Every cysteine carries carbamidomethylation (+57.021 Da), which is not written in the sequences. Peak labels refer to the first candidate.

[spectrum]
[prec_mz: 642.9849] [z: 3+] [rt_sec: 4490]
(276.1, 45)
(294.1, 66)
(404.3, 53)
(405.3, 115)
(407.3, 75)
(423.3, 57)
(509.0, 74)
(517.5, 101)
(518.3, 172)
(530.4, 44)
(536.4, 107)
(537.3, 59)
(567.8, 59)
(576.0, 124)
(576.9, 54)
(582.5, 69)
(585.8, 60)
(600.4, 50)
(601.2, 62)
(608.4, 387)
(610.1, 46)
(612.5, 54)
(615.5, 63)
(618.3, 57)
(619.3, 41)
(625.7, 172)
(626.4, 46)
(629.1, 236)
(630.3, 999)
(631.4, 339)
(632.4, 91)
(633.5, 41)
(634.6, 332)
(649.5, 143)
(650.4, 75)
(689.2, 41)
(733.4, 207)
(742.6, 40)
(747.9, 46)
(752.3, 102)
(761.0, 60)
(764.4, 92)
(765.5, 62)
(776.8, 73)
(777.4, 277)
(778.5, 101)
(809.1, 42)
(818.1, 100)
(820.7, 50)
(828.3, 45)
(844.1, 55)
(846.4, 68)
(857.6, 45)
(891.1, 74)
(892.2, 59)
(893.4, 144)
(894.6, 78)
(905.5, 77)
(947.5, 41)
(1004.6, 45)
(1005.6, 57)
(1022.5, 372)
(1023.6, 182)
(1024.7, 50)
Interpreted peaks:
- y2, 294.1
- y3, 407.3
- b9^2+, 517.5
- y4, 536.4
- y9^2+, 576.0
- b10^2+, 582.5
- b6, 630.3
- b6 isotope, 631.4
- y5, 649.5
- y5 isotope, 650.4
- b13-NH3^2+ or b13-H2O^2+, 752.3
- b13^2+, 761.0
- y6, 764.4
- b7, 777.4
- b7 isotope, 778.5
- y14^2+, 857.6
- y7, 893.4
- y7 isotope, 894.6
- b8, 905.5
- y8, 1022.5
- y8 isotope, 1023.6
First choice: GREATDFKEEDIELFK [firm]
PTMs: none
Theoretical neutral mass: 1925.9371 Da
Explained intensity: 50%
Bonds covered: 10 of 15
Protein: Uncharacterized protein SAV0385 (SAV0385, P60854)
Protein positions: 38-53
Neutral mass: 1925.933 Da
Residues whose order the peaks leave open: G1-R2, E3-D6, F15-K16

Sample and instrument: Biological source: Staphylococcus aureus subsp. aureus str. Newman. Experimental condition: strain: Newman; material: cells; medium: chemically defined medium without methionine; treatment: methionine addition after methionine deprivation; dose: 10 mM methionine; time: 60 min after methionine addition; method: Orbitrap Elite, label-free. Peptides were generated by digestion with trypsin. Fragmented using CID. Fragment masses are of low resolution, good to about 0.5 m/z.